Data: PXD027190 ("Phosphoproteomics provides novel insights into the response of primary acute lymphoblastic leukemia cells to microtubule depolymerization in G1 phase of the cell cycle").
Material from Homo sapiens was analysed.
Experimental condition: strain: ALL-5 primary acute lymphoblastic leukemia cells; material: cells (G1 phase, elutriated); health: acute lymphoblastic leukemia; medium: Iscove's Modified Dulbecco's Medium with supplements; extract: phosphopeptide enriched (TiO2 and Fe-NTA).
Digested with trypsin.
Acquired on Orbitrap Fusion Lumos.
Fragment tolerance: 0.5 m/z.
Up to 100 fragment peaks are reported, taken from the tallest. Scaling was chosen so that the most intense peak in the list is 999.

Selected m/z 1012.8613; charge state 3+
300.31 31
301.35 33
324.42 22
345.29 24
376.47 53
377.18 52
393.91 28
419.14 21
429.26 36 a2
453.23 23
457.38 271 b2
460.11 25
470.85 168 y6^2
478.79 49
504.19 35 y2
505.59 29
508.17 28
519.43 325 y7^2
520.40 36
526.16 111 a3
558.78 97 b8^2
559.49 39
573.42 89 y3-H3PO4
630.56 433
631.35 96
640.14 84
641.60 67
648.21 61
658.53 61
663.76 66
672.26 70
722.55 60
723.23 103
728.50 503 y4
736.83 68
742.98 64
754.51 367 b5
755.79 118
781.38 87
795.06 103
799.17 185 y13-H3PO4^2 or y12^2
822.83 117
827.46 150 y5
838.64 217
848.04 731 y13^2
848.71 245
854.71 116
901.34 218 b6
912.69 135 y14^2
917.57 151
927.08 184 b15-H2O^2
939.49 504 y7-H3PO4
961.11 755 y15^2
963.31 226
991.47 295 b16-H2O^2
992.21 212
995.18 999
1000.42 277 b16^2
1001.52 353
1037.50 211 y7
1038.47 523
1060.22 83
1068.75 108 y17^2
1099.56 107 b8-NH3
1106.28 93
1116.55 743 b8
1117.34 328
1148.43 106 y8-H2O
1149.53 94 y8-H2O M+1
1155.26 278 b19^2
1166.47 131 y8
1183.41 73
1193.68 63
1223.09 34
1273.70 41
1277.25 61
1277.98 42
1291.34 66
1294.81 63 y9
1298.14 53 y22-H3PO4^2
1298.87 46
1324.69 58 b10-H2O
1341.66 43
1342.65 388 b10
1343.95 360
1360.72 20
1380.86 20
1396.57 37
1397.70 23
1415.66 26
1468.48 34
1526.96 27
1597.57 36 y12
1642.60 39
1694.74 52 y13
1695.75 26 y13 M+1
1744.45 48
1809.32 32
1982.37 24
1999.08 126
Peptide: [+229.1629]-NIPSIFNTPEPTTTQEPLVGS[+79.9663]QK[+229.1629] [99%]
Chemical formula: C126[13C]8H217N30[15N]2O45P
Theoretical neutral mass: 3035.5622 Da
Mass error: -0.1 ppm
Share of listed intensity explained: 53%
Source protein: HMG box transcription factor BBX (BBX, Q8WY36)
Organism: Homo sapiens
Precursor neutral mass: 3035.562 Da
Stretches of unproven order: N1-I2, P3-I5, N7-T8, G20-S21, Q22-K23